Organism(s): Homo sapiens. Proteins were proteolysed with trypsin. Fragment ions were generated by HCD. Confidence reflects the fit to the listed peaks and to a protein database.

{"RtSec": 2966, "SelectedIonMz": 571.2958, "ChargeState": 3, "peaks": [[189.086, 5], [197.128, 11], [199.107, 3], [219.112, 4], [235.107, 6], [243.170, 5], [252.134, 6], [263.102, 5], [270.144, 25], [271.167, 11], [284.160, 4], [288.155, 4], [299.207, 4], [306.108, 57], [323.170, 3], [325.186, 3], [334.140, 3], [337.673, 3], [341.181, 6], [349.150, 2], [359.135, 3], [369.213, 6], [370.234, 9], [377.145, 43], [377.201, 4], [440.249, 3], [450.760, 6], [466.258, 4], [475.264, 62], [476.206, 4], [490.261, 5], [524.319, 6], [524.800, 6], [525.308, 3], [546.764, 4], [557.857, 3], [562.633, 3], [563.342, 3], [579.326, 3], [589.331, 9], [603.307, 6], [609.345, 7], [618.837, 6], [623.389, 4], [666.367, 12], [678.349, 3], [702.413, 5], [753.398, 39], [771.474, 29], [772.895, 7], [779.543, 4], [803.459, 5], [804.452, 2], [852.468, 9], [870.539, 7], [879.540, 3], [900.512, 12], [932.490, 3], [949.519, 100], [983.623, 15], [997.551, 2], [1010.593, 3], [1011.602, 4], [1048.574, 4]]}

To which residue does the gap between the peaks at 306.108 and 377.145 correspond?
A difference of 71.037 is observed; it matches alanine (A), residue mass 71.037.

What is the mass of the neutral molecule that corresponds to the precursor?
Result 1710.866 Da; calc: (m/z − 1.00728) × 3.

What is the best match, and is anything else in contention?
{"[Carbamyl]-DFAVSTVPVSGPSHLR": 0.99}

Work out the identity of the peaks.
189.086 = internal ST, 197.128 = internal VP, 219.112 = internal FA, 270.144 = internal VST-H2O, 284.160 = internal PVS, 288.155 = internal VST, 306.108 = b2, 341.181 = internal PVSG, 349.150 = a3, 359.135 = b3-H2O, 377.145 = b3, 377.201 = y7²⁺, 466.258 = y9-H2O²⁺, 475.264 = y9²⁺, 524.800 = y10²⁺, 609.345 = y5, 618.837 = y12²⁺, 666.367 = y6, 753.398 = y7, 852.468 = y8, 932.490 = y9-NH3, 949.519 = y9

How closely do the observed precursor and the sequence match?
m/z (calc) = 571.2969; error = -2.0 ppm.

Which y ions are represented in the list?
y5, y6, y7, y8, y9, y10 and y12.

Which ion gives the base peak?
The peak at m/z 949.519 is assigned to y9, which represents the last 9 residues (PVSGPSHLR), charge 1+.

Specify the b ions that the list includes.
b2 and b3.